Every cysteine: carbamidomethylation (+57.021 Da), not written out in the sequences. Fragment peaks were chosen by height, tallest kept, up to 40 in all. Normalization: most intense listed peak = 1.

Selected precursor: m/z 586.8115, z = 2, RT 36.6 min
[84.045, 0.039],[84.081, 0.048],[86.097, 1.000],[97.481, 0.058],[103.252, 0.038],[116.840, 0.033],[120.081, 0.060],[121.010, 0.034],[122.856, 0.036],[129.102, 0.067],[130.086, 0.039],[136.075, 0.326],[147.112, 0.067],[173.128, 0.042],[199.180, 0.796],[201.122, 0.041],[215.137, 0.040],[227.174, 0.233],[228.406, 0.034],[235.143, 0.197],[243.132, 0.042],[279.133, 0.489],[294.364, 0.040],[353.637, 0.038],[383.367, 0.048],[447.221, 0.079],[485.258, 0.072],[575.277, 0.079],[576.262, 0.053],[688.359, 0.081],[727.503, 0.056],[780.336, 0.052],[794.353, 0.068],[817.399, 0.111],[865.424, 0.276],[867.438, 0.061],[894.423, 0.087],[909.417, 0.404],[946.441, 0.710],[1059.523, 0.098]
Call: LLEELQNGEK
Certainty: 0.99
Alternatives: nothing close
Modifications: none | Formula: C50H85N13O19 | Precursor mass error: -0.0 ppm | Share of listed intensity explained: 66% | Backbone bonds with an ion: 7 of 9
What each peak is:
mz,ion
147.11,y1
447.22,y4
575.28,y5
688.36,y6
817.40,y7
946.44,y8
1059.52,y9
227.17,b2
485.26,b4
129.10,y1-H2O
130.09,y1-NH3
279.13,y5-H2O 2+
199.18,a2
215.14,internal LE-CO
243.13,internal LE
84.05,immonium E-H2O
84.08,immonium K-NH3
86.10,immonium L/I

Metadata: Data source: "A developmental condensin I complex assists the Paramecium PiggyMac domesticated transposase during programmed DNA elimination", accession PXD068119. The specimen is from Paramecium tetraurelia. The study asks how the Paramecium PiggyMac (Pgm) domesticated transposase and its PgmL partners are targeted during programmed DNA elimination. Proximity labelling proteomes of Pgm and PgmL4a revealed condensin I subunits, and immunoprecipitations of a developmental condensin tested its physical links to the cleavage machinery. Digestion enzyme: trypsin. The experiment used timsTOF Pro 2 as its mass spectrometer.